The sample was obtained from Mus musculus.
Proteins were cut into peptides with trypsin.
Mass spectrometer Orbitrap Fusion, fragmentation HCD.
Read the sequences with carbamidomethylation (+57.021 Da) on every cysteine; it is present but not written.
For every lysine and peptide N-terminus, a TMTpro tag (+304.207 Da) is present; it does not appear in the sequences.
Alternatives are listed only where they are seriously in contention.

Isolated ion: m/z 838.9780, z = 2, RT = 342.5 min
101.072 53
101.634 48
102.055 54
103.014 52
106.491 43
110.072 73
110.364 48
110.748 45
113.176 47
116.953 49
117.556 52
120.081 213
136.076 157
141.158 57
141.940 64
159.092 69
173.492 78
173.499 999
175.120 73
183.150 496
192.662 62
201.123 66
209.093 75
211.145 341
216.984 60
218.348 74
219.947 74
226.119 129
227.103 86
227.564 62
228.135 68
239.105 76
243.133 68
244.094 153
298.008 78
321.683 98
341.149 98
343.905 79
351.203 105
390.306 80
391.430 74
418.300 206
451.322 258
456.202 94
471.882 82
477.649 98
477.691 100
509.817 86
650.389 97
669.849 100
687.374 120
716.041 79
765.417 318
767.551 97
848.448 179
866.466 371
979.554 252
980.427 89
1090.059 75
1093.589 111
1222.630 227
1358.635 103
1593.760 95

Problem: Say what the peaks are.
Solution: 102.055 [immonium E], 341.149 [NEP internal], 390.306 [a1], 418.300 [b1], 650.389 [b3], 765.417 [b4], 848.448 [b5-H2O], 866.466 [b5], 979.554 [b6], 1093.589 [b7], 1222.630 [b8]

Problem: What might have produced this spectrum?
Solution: LMTDTINEPILL
Confidence: near certain
Not ruled out: none in contention